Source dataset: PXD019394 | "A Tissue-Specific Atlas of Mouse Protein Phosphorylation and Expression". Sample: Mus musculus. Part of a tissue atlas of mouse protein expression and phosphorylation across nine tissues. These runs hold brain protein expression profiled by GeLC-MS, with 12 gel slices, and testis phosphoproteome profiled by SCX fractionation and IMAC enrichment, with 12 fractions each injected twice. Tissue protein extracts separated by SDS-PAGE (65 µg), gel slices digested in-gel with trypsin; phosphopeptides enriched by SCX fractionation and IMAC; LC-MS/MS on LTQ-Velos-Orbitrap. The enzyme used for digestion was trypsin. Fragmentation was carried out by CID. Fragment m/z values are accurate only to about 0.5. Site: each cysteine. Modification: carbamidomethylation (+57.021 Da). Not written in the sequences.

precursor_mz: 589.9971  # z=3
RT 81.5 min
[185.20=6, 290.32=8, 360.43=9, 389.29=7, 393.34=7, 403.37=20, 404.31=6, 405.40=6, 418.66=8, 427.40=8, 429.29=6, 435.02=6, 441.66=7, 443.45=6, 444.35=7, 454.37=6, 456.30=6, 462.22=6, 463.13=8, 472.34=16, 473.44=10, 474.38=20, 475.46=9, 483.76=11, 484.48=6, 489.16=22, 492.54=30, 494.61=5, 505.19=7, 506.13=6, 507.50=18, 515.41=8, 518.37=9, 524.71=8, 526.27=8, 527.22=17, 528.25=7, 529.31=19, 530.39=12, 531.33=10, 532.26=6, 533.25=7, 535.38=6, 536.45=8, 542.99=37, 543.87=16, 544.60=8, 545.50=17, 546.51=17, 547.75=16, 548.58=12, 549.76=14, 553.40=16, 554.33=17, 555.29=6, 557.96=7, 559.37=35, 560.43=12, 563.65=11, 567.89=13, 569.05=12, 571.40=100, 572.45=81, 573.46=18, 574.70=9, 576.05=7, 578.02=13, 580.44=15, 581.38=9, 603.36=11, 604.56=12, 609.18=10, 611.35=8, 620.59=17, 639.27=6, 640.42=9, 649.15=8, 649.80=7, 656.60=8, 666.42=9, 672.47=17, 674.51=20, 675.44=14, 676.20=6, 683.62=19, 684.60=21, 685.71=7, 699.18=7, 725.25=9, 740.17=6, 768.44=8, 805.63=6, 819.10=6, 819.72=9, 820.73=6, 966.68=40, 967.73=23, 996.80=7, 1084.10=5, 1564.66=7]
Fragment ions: 290.32 (y2); 393.34 (b8^2); 403.37 (y3); 404.31 (y3 iso1); 454.37 (b5-18); 456.30 (y4-18); 472.34 (b5); 474.38 (y4); 492.54 (y9^2); 542.99 (y10^2); 553.40 (b6-18); 571.40 (b6); 603.36 (y5); 649.15 (y12^2); 666.42 (b7-18); 674.51 (y6); 683.62 (b14^2); 684.60 (b7); 685.71 (b7 iso1); 740.17 (b15^2); 805.63 (y15^2); 966.68 (y9-17); 967.73 (y9-17 iso1)
Hits:
* GTVDVVLTPLVAEALDR	0.99
Mods: none | Error: -4.7 ppm | Matched intensity: 34% | Bonds covered: 10 of 16 | Protein's organism: Mus musculus | Measured neutral mass: 1766.969 Da | Order not shown by the fragments: G1-T2, V3-V5, P9-V11, D16-R17